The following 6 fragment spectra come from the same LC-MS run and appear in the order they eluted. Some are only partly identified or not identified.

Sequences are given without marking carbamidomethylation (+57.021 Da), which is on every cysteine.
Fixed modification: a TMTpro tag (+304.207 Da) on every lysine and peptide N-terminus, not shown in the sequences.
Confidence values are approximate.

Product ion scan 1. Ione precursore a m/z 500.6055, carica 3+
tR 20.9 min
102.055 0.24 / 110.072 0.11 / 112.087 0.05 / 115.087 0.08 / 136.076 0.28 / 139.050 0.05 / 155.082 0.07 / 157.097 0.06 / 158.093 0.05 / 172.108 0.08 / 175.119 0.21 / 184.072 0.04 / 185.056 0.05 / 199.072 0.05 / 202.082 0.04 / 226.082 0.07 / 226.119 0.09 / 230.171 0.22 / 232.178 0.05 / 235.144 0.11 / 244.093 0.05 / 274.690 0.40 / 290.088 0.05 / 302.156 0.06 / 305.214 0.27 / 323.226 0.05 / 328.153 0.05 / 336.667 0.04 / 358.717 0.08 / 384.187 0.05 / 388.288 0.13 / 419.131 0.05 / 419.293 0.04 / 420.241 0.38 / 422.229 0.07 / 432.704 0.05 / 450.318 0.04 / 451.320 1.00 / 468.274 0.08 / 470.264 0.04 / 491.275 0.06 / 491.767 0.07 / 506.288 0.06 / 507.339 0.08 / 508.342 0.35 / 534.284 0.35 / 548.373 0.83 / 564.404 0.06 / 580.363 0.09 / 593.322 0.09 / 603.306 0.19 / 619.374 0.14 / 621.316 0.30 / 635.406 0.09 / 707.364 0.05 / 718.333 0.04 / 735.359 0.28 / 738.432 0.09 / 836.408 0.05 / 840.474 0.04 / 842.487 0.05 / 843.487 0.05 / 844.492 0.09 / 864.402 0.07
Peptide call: DNSNESPK picked at isotope +1 - 0.99
Modifications: only the fixed ones
Peaks accounted for:
451.320	y1 +K
548.373	y2 +P
274.690	y2++
635.406	y3 +S
420.241	b1 +D
534.284	b2 +N
621.316	b3 +S
735.359	b4 +N
864.402	b5 +E
603.306	b3-H2O
718.333	b4-NH3
506.288	a2
593.322	a3
707.364	a4
836.408	a5
184.072	NS-H2O internal
202.082	NS internal
226.082	NE-H2O internal
244.093	NE internal
102.055	immonium E
305.214	whole tag

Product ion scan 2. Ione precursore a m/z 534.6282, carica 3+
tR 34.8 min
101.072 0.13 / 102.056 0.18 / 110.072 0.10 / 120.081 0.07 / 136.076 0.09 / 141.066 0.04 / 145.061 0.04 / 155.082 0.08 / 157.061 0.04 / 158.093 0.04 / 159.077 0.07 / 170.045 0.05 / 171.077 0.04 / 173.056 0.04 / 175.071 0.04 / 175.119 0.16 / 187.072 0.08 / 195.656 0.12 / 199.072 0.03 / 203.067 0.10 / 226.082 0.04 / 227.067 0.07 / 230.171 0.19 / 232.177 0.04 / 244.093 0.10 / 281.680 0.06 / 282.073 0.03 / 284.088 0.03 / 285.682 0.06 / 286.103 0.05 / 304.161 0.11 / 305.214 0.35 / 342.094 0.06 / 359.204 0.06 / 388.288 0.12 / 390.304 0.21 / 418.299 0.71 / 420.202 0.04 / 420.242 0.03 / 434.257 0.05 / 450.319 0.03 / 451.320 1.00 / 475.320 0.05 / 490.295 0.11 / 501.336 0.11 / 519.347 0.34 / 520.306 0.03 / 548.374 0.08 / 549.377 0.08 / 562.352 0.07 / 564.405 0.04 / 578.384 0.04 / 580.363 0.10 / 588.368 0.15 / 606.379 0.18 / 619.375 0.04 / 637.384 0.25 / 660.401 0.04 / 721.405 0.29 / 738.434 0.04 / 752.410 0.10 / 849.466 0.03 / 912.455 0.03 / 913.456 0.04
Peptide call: ITSDQDGEK picked at isotope +1 - 0.99
Modifications: only the fixed ones
Peaks accounted for:
451.320	y1 +K
580.363	y2 +E
637.384	y3 +G
752.410	y4 +D
418.299	b1 +I
519.347	b2 +T
606.379	b3 +S
721.405	b4 +D
849.466	b5 +Q
562.352	y2-H2O
281.680	y2-H2O++
619.375	y3-H2O
501.336	b2-H2O
588.368	b3-H2O
390.304	a1
578.384	a3
145.061	DG-CO internal
159.077	GE-CO internal
173.056	DG internal
175.071	SD-CO internal
187.072	GE internal
203.067	SD internal
244.093	DQ internal
101.072	immonium Q
102.056	immonium E
305.214	whole tag

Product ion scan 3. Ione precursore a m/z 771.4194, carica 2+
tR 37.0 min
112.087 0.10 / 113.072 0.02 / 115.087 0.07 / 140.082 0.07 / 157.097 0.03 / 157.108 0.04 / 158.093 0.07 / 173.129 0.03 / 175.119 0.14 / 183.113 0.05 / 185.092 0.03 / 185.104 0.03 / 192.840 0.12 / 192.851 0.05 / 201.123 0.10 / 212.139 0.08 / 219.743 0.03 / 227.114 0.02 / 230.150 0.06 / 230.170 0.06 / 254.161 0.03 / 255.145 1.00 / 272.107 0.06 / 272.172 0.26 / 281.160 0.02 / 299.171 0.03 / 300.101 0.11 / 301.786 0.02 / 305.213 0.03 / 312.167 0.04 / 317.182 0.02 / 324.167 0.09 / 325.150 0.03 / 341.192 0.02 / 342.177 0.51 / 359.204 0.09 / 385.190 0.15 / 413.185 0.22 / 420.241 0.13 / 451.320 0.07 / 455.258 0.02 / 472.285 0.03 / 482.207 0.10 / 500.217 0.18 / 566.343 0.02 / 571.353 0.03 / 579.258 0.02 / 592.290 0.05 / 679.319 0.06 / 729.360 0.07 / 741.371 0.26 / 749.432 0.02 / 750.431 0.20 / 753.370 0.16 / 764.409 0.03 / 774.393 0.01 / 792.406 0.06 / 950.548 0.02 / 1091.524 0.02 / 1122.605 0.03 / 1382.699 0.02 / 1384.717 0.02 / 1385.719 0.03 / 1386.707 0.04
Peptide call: N(+0.98)GDSIPSDK - 0.75
Peaks accounted for:
451.320	y1 +K
566.343	y2 +D
750.431	y4 +PS
950.548	y6 +SI
1122.605	y8 +GD
420.241	b1 +N(+0.98)
592.290	b3 +GD
679.319	b4 +S
792.406	b5 +I
1091.524	b8 +PSD
774.393	b5-H2O
764.409	a5
305.213	whole tag

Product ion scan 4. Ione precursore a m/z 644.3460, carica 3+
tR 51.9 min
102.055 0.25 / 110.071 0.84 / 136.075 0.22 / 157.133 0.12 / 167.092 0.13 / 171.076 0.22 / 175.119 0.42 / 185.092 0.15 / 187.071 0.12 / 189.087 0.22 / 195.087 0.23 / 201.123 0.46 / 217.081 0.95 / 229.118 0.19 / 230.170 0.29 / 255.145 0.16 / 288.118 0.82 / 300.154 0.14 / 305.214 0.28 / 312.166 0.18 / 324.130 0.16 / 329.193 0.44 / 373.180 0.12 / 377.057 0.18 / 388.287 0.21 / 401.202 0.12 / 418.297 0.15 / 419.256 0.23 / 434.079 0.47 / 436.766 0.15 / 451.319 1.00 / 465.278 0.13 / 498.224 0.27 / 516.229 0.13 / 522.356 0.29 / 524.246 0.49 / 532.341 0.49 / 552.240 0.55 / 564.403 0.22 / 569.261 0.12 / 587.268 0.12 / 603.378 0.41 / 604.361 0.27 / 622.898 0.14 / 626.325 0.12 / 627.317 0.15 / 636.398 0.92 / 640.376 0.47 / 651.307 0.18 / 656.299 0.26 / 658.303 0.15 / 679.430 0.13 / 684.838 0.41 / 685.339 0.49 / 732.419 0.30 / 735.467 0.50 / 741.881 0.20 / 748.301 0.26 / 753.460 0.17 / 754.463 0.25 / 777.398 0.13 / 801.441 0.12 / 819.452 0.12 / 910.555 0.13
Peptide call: NLAESTTDDDLK picked at isotope +1 - 0.99
Modifications: only the fixed ones
Protein: Polyadenylate-binding protein 2 (PAB2, P42731)
Species: Arabidopsis thaliana
Peaks accounted for:
451.319	y1 +K
564.403	y2 +L
679.430	y3 +D
419.256	b1 +N
532.341	b2 +L
603.378	b3 +A
732.419	b4 +E
819.452	b5 +S
801.441	b5-H2O
102.055	immonium E
305.214	whole tag

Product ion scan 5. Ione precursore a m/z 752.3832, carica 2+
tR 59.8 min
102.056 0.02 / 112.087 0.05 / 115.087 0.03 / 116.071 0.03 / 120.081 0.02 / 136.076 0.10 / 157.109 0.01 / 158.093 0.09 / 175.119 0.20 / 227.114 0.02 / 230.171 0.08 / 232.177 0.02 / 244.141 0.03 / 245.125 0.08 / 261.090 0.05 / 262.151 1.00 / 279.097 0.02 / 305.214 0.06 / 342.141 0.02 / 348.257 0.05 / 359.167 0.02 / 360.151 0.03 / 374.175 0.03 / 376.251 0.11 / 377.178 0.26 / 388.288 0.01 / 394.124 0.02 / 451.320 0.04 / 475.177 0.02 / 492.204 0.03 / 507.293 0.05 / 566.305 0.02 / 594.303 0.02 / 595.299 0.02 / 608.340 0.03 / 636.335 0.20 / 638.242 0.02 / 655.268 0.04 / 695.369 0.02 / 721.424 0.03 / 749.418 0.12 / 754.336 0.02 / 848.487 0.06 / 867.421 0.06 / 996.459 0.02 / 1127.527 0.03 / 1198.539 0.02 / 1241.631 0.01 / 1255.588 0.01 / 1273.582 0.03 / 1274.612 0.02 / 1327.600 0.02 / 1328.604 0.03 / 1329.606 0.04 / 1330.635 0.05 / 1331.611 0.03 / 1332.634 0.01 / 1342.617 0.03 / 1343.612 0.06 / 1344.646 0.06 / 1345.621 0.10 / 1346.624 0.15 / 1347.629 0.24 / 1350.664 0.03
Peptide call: AMEIVYDDSR picked at isotope +1 - 0.99
Modifications: only the fixed ones
Peaks accounted for:
175.119	y1 +R
262.151	y2 +S
377.178	y3 +D
492.204	y4 +D
655.268	y5 +Y
754.336	y6 +V
867.421	y7 +I
996.459	y8 +E
376.251	b1 +A
507.293	b2 +M
636.335	b3 +E
749.418	b4 +I
848.487	b5 +V
157.109	y1-H2O
158.093	y1-NH3
244.141	y2-H2O
245.125	y2-NH3
359.167	y3-H2O
360.151	y3-NH3
475.177	y4-NH3
638.242	y5-NH3
348.257	a1
608.340	a3
721.424	a4
261.090	ME internal
279.097	YD internal
374.175	MEI internal
394.124	YDD internal
102.056	immonium E
112.087	immonium R-NH3
136.076	immonium Y
305.214	whole tag

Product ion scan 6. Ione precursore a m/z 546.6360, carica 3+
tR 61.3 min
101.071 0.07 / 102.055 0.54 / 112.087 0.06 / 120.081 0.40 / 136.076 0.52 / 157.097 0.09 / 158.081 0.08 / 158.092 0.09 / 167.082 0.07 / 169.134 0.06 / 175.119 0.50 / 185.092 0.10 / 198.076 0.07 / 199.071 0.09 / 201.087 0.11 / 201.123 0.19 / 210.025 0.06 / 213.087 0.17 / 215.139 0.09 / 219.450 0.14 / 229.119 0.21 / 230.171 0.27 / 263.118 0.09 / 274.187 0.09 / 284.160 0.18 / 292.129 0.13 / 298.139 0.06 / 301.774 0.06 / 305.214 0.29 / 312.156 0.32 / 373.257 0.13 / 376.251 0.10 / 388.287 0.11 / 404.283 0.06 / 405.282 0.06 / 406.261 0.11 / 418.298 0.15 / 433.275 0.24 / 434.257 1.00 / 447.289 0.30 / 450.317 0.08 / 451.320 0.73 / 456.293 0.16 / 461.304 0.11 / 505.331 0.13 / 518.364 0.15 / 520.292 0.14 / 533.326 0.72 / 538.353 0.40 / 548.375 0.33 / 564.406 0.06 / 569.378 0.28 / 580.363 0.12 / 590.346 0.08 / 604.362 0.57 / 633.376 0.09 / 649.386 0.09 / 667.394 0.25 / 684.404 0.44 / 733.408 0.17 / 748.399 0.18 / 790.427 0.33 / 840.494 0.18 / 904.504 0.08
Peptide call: EVAEGVDLM(+15.99)VVR picked at isotope +1 - 0.99
Modifications: oxidation on M9
Peaks accounted for:
175.119	y1 +R
274.187	y2 +V
373.257	y3 +V
520.292	y4 +M(+15.99)
633.376	y5 +L
748.399	y6 +D
434.257	b1 +E
533.326	b2 +V
604.362	b3 +A
733.408	b4 +E
790.427	b5 +G
158.092	y1-NH3
456.293	y4-CH4SO
569.378	y5-CH4SO
684.404	y6-CH4SO
840.494	y8-CH4SO
406.261	a1
505.331	a2
102.055	immonium E
112.087	immonium R-NH3
305.214	whole tag

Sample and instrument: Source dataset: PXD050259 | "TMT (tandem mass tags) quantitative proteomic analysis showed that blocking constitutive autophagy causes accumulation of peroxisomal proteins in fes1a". Organism: Arabidopsis thaliana. The study asks how autophagy contributes to acquired thermotolerance in Arabidopsis lacking the HSP70 co-chaperone FES1a. atg7 and atg7 fes1a seedlings were heat-acclimated, exposed to lethal heat stress and allowed to recover for 24 h, with unstressed seedlings as controls, in three biological replicates. Proteomes were compared by TMT quantitative proteomics. Sample conditions: material: seedlings; medium: MS solid medium. Proteins were cut into peptides with trypsin. The measurements used Q Exactive HF as the mass spectrometer and HCD for fragmentation.